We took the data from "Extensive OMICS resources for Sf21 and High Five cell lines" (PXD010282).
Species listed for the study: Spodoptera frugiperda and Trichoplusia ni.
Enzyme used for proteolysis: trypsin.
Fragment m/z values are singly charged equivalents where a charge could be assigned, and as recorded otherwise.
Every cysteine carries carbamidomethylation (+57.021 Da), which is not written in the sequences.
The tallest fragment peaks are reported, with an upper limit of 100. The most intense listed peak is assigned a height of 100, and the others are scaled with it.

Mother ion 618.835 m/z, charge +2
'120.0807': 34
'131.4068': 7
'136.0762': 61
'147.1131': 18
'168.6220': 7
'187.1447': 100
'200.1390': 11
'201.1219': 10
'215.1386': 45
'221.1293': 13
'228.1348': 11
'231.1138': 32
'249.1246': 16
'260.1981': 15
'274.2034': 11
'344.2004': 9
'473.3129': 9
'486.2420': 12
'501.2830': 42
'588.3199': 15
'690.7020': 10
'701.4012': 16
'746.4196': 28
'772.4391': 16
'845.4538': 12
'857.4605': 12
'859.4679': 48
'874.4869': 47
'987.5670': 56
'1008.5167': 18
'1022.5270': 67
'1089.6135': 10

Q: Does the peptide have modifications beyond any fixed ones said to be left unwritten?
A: No, nothing to report.

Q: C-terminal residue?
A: K, lysine.

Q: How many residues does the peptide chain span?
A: The peptide is 11 residues long.

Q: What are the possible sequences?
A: TLYSALSPWAK - 99%

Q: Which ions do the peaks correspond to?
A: y1 147.1131 | y4 501.2830 | y5 588.3199 | y6 701.4012 | y7 772.4391 | y8 859.4679 | y9 1022.5270 | b2 215.1386 | y2-18 200.1390 | y2-17 201.1219 | a2 187.1447 | immonium Y 136.0762